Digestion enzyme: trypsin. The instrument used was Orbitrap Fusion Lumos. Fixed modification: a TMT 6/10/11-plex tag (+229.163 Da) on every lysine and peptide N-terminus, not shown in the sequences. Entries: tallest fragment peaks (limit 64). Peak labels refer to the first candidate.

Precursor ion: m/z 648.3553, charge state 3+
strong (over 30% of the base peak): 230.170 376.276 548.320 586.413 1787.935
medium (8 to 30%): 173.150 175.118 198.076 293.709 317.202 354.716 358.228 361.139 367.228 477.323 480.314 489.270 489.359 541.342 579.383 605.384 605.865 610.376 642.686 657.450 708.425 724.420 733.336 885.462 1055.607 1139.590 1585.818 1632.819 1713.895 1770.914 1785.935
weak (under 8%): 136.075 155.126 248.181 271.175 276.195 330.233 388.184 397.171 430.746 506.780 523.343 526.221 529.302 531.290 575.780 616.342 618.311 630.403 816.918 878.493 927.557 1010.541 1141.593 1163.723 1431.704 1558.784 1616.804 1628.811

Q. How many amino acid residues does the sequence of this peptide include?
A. 10 amino acid residues.

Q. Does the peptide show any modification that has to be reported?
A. Nope.

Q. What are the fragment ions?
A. 376.276 y1+; 523.343 y2+; 610.376 y3+; 724.420 y4+; 541.342 y5++; 605.865 y6++; 1585.818 y9+; 358.228 b1+; 489.270 b2+; 618.311 b3+; 733.336 b4+; 330.233 a1+; 230.170 whole tag

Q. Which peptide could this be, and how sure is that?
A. QMEDEKNSFK
Reliability: 0.99

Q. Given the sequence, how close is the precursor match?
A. The calculated value is m/z 648.3552, and the resulting error is +0.1 ppm.

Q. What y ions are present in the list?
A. y1, y2, y3, y4, y5, y6 and y9.